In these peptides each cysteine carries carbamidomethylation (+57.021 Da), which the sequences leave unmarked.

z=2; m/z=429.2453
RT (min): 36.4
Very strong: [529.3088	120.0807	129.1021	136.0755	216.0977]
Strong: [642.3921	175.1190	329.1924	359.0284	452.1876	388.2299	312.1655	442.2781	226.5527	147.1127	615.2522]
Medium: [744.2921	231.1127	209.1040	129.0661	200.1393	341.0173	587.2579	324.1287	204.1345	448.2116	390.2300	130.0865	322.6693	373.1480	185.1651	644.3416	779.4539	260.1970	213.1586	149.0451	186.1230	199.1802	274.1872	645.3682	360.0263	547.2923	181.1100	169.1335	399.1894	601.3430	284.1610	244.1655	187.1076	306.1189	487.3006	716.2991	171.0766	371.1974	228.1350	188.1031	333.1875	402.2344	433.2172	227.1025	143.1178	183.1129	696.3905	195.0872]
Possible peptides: {"TNISLPGR": "99%"}
Chemical formula: C36H64N12O12 | Precursor mass error: -0.7 ppm | Cleavages seen: 5 of 7 | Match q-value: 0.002 | Organism: Fervidobacterium pennivorans | Neutral mass: 856.476 Da | Specificity: one end was not made by the enzyme | Stretches of unproven order: T1-N2, P6-G7
Identified fragments: y1 at 175.1190; a2 at 188.1031; b2 at 216.0977; y3-NH3 at 312.1655; y3 at 329.1924; b4-NH3 at 399.1894; y4 at 442.2781; y5 at 529.3088; y6 at 642.3921

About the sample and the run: The material is from Fervidobacterium pennivorans DSM 9078. Conditions of this sample: strain: DSM 9078; genome: CP003260. Protein cleavage by trypsin. Instrument: Orbitrap Exploris 480.